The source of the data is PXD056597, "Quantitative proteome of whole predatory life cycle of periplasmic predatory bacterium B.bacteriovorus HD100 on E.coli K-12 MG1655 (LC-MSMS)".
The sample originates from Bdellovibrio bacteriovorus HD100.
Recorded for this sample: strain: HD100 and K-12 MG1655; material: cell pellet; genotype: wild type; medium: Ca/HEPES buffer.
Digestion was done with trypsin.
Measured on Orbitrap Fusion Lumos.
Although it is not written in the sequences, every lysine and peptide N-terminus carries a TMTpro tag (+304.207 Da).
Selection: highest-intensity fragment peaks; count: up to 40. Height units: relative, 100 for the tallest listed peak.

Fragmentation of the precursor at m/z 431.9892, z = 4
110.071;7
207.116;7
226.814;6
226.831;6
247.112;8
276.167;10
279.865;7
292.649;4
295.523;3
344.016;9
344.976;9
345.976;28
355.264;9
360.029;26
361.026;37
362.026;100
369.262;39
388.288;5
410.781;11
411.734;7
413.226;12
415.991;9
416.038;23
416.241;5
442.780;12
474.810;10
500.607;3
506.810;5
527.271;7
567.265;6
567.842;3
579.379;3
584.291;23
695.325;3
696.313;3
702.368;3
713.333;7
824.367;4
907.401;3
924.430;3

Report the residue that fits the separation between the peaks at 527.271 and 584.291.
A gap of 57.020 fits glycine (G), residue mass 57.021.

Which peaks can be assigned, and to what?
110.07,Imm-H
207.12,y3++
276.17,y2
292.65,y5++
369.26,b1++
413.23,y3
415.99,precursor-CH4SO++++
416.24,precursor-CH4SO++++ 13C
442.78,b2++
506.81,b3++
527.27,y4
567.27,y5-NH3
584.29,y5
695.33,y6-H2O
696.31,y6-NH3
713.33,y6
824.37,y7-NH3
924.43,y8-CH4SO

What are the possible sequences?
KM[Oxidation]QEGNHTR
Reliability: firm

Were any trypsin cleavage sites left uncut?
1, C-terminal to K1.

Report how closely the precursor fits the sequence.
The error is -0.5 ppm relative to the theoretical m/z of 431.9894.